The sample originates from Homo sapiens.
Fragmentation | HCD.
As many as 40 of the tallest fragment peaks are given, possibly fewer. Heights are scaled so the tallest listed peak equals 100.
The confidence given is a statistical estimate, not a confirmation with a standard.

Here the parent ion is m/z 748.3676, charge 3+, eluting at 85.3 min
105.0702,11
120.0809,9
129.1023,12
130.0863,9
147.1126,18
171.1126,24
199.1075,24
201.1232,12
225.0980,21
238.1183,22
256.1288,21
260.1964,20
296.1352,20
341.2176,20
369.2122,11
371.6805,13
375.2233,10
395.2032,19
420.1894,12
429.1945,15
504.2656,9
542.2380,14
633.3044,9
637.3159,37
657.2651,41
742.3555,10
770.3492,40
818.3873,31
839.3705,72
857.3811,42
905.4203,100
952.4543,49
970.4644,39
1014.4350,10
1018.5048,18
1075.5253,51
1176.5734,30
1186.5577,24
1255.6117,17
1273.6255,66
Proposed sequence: SHAVM[+15.9949]DISLPTGISANEEDLK
Confidence: 0.99
Modified residues: oxidation on M5; Calculated mass: 2242.0787 Da; Precursor mass error: +1.0 ppm; Matched intensity: 92%; Bond coverage: 18 of 20; Taxon: Homo sapiens; Measured neutral mass: 2242.081 Da
Fragment matches:
147.11,y1
260.20,y2
375.22,y3
504.27,y4
633.30,y5
818.39,y7
905.42,y8
1018.50,y9
1075.53,y10
1176.57,y11
1273.63,y12
637.32,y12^2
225.10,b2
296.14,b3
395.20,b4
542.24,b5
657.27,b6
770.35,b7
857.38,b8
429.19,b8^2
970.46,b9
129.10,y1-H2O
130.09,y1-NH3
1255.61,y12-H2O
839.37,b8-H2O
420.19,b8-H2O^2
952.45,b9-H2O
742.36,parent-H2O^3
171.11,int. AV
199.11,int. PT
201.12,int. IS
238.12,int. PTG-H2O
256.13,int. PTG
369.21,int. LPTG